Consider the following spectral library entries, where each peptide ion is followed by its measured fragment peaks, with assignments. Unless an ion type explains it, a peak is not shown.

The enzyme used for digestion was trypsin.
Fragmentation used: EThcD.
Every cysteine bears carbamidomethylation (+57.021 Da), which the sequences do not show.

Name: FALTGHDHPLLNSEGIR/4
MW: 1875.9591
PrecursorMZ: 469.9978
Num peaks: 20
345.2240 23 y3
458.2480 20 z4
465.4944 34 precursor-H2O(4+)
465.7415 95 precursor-NH3(4+)
465.9917 100 precursor-NH3(4+) isotope
474.2668 35 y4
497.2485 14 c9(2+)
507.2917 16 c5
511.5872 12 b14(3+)
511.9221 15 b14(3+) isotope
553.7900 9 c10(2+)
568.3192 12 y10(2+)
644.3505 10 c6
658.3168 12 y6-NH3
686.3476 14 z12(2+)
710.8700 60 c13(2+)
765.3833 10 z14(2+)
775.3911 24 c14(2+)
860.4437 26 c16(2+)
860.9445 33 c16(2+) isotope
Reliability: 0.99

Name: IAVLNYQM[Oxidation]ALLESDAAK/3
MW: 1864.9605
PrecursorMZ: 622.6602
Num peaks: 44
202.1307 17 z2
218.1495 8 y2
273.1677 13 z3
301.2229 13 c3
367.1896 12 y7(2+)
388.1944 9 z4
397.2804 10 b4
404.2134 12 y4
414.3071 26 c4
423.7321 8 y8(2+)
475.2254 7 z5
491.2454 23 y5
604.2690 7 z6
616.6558 12 precursor-H2O(3+)
616.9899 25 precursor-NH3(3+)
620.2878 74 y6
678.3290 6 y12(2+)
691.4136 6 c6
717.3535 14 z7
733.3720 100 y7
819.4714 16 c7
830.4369 15 z8
846.4559 17 y8
901.4728 7 z9
902.4807 8 z9+H
966.5067 8 c8
1020.5166 28 b9
1037.5433 14 c9
1048.5093 14 z10
1133.6002 19 b10
1150.6263 13 c10
1176.5670 8 z11
1263.7102 10 c11
1264.7112 12 c11 isotope
1339.6310 7 z12
1392.7526 29 c12
1453.6721 41 z13
1469.6888 15 y13
1479.7837 95 c13
1566.7552 9 z14
1567.7600 15 z14+H
1594.8108 26 c14
1665.8458 19 c15
1736.8798 19 c16
Reliability: 0.99

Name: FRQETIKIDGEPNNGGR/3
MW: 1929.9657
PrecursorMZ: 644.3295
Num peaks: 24
159.0999 10 z1
274.1516 12 z3+H
321.2030 62 c2
388.1942 17 z4+H
449.2614 37 c3
501.2323 17 z5
578.3037 100 c4
679.3513 41 c5
727.3232 58 z7
792.4348 52 c6
884.4458 73 z16(2+)
899.3748 17 z9
920.5261 32 c7
1012.4556 29 z10
1033.6116 44 c8
1140.5486 50 z11
1205.6611 82 c10
1253.6346 31 z12
1354.6785 71 z13
1483.7274 41 z14
1545.7959 55 c13
1611.7795 61 z15
1773.8773 17 c16
1774.8843 30 c16 isotope
Reliability: 0.99

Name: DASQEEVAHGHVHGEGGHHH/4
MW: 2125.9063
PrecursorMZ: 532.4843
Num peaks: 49
159.0766 10 a2
187.0715 19 b2
274.1036 5 b3
402.1627 7 b4
414.1766 8 z3
419.1892 25 c4
471.1981 4 z4
475.7097 5 z9(2+)
483.7191 5 y9(2+)
485.9690 14 y18(4+)
486.2197 14 internal QEEV
527.9825 59 precursor-H2O(4+)
528.2324 64 precursor-NH3(4+)
544.2388 23 y5
548.2319 22 c5
572.7497 14 z11(2+)
575.9255 10 y16(3+)
580.7592 15 y11(2+)
589.7640 9 c11(2+)
618.6116 16 y17(3+)
639.2982 38 c12(2+)
641.2792 18 z12(2+)
647.6223 100 y18(3+)
657.2623 32 z6
657.9529 5 b19(3+)
665.9622 17 z19(3+)
676.7979 26 z13(2+)
677.2695 6 c6
684.8074 4 y13(2+)
714.2835 18 z7
726.3319 18 z14(2+)
730.3027 8 y7
736.3384 59 c14(2+)
776.3431 19 c7
790.8536 38 z15(2+)
798.8631 7 y15(2+)
800.8598 28 c15(2+)
829.3702 13 c16(2+)
847.3802 11 c8
851.3428 25 z8
855.3748 60 z16(2+)
857.8812 57 c17(2+)
867.3615 5 y8
919.4032 5 z17(2+)
926.4108 57 c18(2+)
950.4105 6 z9
984.4390 10 c9
994.9399 48 c19(2+)
1178.5186 8 c11
Reliability: 0.99